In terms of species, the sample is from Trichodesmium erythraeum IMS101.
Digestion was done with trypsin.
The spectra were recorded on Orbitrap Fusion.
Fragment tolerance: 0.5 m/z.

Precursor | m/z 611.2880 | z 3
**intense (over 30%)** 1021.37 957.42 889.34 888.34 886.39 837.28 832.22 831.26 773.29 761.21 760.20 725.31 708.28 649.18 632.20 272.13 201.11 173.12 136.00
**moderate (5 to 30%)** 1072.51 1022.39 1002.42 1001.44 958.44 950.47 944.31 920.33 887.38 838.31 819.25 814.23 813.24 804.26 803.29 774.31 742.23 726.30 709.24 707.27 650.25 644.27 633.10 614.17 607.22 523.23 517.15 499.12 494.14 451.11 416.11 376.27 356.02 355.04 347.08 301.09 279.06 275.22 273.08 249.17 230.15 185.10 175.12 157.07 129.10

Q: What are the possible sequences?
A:
1. HYDTDQALYDSFTKK [99%]

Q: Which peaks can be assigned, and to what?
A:
275.22 → y2
376.27 → y3
523.23 → y4
725.31 → y6
888.34 → y7
1001.44 → y8
1072.51 → y9
301.09 → b2
517.15 → b4
632.20 → b5
760.20 → b6
831.26 → b7
944.31 → b8
707.27 → y6-H2O
499.12 → b4-H2O
614.17 → b5-H2O
742.23 → b6-H2O
813.24 → b7-H2O
416.11 → b3 or b7 2+
136.00 → imm Y
633.10 → b5 13C
726.30 → y6 13C
761.21 → b6 13C
832.22 → b7 13C
889.34 → y7 13C
1002.42 → y8 13C

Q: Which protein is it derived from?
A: Extracellular solute-binding protein, family 1 (Tery_3377, Q10Z45), residues 43 to 57.

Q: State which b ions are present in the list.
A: b2, b4, b5, b6, b7 and b8.